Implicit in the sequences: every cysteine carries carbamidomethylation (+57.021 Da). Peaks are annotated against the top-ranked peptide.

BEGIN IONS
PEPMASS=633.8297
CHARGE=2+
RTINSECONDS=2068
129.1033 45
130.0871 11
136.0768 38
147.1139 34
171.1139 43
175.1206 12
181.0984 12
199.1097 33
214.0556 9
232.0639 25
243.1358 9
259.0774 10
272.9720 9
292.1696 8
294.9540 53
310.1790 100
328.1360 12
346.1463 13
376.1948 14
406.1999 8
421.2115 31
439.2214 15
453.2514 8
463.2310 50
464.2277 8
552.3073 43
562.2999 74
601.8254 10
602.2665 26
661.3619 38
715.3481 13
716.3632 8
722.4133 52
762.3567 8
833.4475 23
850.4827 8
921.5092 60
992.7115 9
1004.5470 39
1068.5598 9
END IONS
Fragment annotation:
147.1139,y1
310.1790,y2
439.2214,y3
552.3073,y4
722.4133,y6
850.4827,y7
921.5092,y8
1068.5598,y9
199.1097,b2
346.1463,b3
602.2665,b6
715.3481,b7
129.1033,y1-H2O
130.0871,y1-NH3
292.1696,y2-H2O
421.2115,y3-H2O
833.4475,y7-NH3
1004.5470,y9-CH4SO
181.0984,b2-H2O
328.1360,b3-H2O
171.1139,a2
601.8254,prec-CH4SO++
243.1358,IE internal
406.1999,IEY internal
136.0768,Y immonium
Sequence: PTM[+15.9949]AQGIIEYK
Posterior probability: 0.99
Alternative assignments: none
Formula: C56H91N13O18S; Calculated mass: 1265.6326 Da; Explained intensity: 67%; Taxon: Homo sapiens

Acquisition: Biological source: Homo sapiens. Fragmentation mode: HCD.